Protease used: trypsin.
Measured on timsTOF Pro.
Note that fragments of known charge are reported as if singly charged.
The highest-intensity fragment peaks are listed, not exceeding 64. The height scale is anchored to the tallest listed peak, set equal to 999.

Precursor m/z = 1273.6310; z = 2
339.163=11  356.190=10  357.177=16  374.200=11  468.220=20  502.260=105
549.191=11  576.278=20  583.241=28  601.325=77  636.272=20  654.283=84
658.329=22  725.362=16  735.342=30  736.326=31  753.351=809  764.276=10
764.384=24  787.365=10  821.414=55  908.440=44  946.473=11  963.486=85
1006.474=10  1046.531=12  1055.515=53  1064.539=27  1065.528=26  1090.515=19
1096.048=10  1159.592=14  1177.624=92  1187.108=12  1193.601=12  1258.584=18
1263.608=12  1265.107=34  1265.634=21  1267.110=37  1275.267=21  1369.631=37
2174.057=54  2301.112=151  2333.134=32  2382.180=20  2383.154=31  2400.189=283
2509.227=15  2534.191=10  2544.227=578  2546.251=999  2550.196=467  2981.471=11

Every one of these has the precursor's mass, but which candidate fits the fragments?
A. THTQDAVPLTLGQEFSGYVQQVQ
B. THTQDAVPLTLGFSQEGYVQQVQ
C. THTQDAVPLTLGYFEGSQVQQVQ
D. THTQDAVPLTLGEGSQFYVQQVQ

A

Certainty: 99%
Assigned peaks: 356.190 is y3-H2O | 357.177 is y3-NH3 | 374.200 is y3 | 468.220 is b4 | 502.260 is y4 | 583.241 is b5 | 601.325 is y5 | 636.272 is b6-H2O | 654.283 is b6 | 735.342 is b7-H2O | 736.326 is b7-NH3 | 753.351 is b7 | 764.384 is y6 | 821.414 is y7 | 908.440 is y8 | 946.473 is b9-NH3 | 963.486 is b9 | 1046.531 is b10-H2O | 1055.515 is y9 | 1064.539 is b10 | 1159.592 is b11-H2O | 1177.624 is b11 | 1265.107 is parent-NH3 2+ | 1369.631 is y12 | 2301.112 is b21 | 2382.180 is b22-H2O | 2383.154 is b22-NH3 | 2400.189 is b22 | 2546.251 is parent